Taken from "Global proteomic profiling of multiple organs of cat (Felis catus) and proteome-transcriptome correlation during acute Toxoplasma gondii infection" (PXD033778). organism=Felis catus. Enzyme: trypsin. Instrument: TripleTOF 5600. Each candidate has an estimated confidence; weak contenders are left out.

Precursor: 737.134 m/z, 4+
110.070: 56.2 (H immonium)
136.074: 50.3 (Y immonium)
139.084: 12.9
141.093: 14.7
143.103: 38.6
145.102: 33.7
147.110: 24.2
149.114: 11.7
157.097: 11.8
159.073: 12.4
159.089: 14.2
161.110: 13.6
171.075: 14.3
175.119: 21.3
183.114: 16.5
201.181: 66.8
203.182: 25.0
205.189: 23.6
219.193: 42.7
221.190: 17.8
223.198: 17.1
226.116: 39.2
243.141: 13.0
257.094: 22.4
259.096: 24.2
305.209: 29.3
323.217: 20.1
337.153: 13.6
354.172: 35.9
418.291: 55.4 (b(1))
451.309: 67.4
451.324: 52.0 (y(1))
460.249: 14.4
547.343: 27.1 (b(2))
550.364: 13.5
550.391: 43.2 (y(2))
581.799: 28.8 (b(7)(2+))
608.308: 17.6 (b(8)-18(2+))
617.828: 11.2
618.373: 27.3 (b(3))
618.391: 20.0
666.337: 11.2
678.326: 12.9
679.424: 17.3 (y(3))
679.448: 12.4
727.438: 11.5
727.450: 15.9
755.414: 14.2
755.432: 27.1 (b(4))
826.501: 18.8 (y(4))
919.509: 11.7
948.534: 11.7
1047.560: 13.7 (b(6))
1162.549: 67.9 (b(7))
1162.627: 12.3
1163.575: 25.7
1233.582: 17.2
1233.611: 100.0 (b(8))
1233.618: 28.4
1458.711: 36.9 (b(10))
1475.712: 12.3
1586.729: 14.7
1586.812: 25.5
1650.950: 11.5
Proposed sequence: [+304.2054]-IEAHYEDAPQQVFSAEFEVK[+304.2054] (99%)
Protein's organism: Felis catus
Neutral mass: 2944.507 Da